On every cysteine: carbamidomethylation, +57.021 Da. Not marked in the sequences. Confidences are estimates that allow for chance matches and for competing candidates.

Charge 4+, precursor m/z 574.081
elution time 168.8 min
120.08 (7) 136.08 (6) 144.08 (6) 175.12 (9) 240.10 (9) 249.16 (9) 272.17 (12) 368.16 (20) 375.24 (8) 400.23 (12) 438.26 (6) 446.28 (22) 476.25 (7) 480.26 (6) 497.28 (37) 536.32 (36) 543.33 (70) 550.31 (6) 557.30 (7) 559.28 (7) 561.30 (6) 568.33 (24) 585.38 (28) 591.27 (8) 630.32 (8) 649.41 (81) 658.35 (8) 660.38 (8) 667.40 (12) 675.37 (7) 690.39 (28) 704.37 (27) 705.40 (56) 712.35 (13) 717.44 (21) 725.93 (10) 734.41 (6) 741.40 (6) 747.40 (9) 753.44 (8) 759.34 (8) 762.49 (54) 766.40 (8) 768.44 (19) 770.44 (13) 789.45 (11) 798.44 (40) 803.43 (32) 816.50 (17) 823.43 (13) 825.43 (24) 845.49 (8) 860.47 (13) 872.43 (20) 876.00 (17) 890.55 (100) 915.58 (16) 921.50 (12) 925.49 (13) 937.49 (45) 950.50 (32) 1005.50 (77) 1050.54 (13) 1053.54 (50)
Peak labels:
- 175.12: y_1 +R
- 375.24: y_3 +VT
- 446.28: y_4 +A
- 543.33: y_5 +P
- 272.17: y_5++
- 658.35: y_6 +D
- 734.41: y_13++
- 798.44: y_15++ +GA
- 585.38: b_5
- 705.40: b_13++
- 876.00: b_16++ +ILD
- 675.37: y_12-NH3++
- 120.08: imm(F)
Plausible peptides:
1. KPIFVIGATNRPDILDPAVTR (probable)
Elemental formula: C104H173N29O29; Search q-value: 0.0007; Protein match: Cell division protein 48, putative (BN1205_058910, V5B144); Taxon: Toxoplasma gondii; Neutral mass: 2292.295 Da; Order taken from the database: K1-V5, G7-A8, T9-D13, V19-T20

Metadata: Organisms in this study: Homo sapiens and Toxoplasma gondii RH. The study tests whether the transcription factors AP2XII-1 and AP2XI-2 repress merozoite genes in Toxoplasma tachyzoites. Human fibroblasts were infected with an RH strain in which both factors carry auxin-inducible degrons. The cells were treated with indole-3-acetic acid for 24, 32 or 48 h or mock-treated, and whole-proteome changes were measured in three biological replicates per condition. Experimental condition: strain: RH AP2XII-1 mAID / AP2XI-2 mAID; material: infected human foreskin fibroblast cells; genotype: AP2XII-1 and AP2XI-2 conditional double knockdown (auxin-inducible degron); treatment: indole-3-acetic acid (AP2 depletion); time: 48 h; medium: DMEM with 10% fetal bovine serum. The protein sample was treated with trypsin for digestion. Run on Q Exactive HF.